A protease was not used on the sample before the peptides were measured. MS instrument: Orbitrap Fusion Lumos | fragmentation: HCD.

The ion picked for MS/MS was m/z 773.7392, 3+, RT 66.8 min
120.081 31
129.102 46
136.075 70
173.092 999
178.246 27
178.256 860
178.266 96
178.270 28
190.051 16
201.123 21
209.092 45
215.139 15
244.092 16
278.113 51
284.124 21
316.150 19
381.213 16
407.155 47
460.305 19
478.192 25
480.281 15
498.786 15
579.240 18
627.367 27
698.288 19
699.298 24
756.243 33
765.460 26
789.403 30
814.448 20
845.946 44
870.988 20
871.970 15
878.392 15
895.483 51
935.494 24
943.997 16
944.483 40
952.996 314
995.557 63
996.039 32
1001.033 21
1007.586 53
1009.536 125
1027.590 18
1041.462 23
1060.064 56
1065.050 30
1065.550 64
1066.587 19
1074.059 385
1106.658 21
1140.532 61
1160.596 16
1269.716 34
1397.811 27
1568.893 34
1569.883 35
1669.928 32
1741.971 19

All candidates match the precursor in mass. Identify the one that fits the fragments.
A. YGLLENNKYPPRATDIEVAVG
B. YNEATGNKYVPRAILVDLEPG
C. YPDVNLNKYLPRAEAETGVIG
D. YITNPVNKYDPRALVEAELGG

(B)

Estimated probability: 99%
Ion assignments: y2 (173.092) | b19²⁺ (1074.059) | b17²⁺ (952.996) | b18²⁺ (1009.536) | Imm-Y (136.075) | b19-NH3²⁺ (1065.550) | b10 (1140.532) | b2 (278.113) | b16²⁺ (895.483) | b3 (407.155) | b15²⁺ (845.946) | b17-NH3²⁺ (944.483) | y14 (1569.883) | b14²⁺ (789.403) | b19-H2O²⁺ (1065.050) | b4 (478.192) | b9 (1041.462) | b18-NH3²⁺ (1001.033) | y3-H2O (284.124) | y16²⁺ (870.988) | b5 (579.240) | int NE (244.092) | b17-H2O²⁺ (943.997) | b8 (878.392)